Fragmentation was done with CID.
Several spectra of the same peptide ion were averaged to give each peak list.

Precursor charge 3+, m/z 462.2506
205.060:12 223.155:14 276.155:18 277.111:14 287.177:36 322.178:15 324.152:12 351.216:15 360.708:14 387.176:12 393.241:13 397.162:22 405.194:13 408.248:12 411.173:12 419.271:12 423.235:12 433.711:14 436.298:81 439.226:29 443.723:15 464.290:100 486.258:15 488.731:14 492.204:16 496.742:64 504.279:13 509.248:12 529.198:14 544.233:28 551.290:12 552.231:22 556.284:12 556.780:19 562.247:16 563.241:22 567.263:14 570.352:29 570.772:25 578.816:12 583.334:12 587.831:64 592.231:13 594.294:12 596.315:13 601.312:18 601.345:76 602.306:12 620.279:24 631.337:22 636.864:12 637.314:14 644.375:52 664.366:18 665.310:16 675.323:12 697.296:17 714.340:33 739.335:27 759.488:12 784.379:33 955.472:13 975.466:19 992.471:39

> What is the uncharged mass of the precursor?
1383.730 Da, where the mass equals 3 times (m/z − 1.00728).

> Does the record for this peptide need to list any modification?
No modification to report.

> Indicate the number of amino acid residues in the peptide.
Residues: 11.

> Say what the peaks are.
{"y_3": 393.241, "y_5": 637.314, "y_6": 784.379, "b_3": 351.216, "b_4": 464.290, "b_5": 601.345, "b_7 2+": 439.226, "b_8": 992.471, "b_8 2+": 496.742, "y_5-NH3": 620.279, "y_8-NH3 2+": 509.248, "b_5-H2O": 583.334, "b_8-NH3": 975.466, "a_4": 436.298, "int HFED": 529.198, "int PLHFED": 739.335}

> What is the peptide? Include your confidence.
RPPLHFEDFVK
Chance of being right: 0.99
Other contenders: -

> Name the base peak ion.
Assignment for m/z 464.290: b_4, i.e. the first 4 residues (RPPL), charge 1+.

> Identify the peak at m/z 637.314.
m/z 637.314 is assigned as y_5, that is, the last 5 residues (EDFVK), charge 1+.

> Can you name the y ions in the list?
y3, y5 and y6.